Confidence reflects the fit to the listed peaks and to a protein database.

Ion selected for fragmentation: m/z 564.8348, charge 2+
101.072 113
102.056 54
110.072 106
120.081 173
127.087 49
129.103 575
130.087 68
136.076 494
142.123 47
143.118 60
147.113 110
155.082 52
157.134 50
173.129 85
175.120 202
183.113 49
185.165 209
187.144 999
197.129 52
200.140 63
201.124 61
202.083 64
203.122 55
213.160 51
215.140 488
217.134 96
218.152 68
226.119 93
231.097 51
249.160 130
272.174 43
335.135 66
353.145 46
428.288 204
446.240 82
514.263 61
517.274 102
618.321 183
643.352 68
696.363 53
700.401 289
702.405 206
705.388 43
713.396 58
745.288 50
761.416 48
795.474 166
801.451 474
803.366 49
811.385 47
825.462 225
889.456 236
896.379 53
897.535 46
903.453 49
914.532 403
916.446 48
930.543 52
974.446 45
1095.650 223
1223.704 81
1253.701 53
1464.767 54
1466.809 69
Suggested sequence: TIITGTNPLAK
P(correct): 99%
Theoretical neutral mass: 1127.6550 Da | Mass error: +0.0 ppm | Bond coverage: 6 of 10 | Neutral mass: 1127.655 Da
Peak labels: 129.103 = y1-H2O; 130.087 = y1-NH3; 147.113 = y1; 187.144 = a2; 197.129 = b2-H2O; 200.140 = y2-H2O; 201.124 = y2-NH3; 215.140 = b2; 218.152 = y2; 428.288 = y4; 700.401 = y7; 801.451 = y8; 914.532 = y9

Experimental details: The sample is from Trypanosoma brucei. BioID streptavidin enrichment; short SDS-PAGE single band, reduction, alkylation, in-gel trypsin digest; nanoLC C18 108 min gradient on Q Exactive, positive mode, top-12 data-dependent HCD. Experimental condition: material: cells; time: bloodstream form. Digestion of the proteins employed trypsin. Mass spectrometer used: Q Exactive. Multiply charged fragments may be listed at their singly charged m/z, since the data were charge-deconvoluted.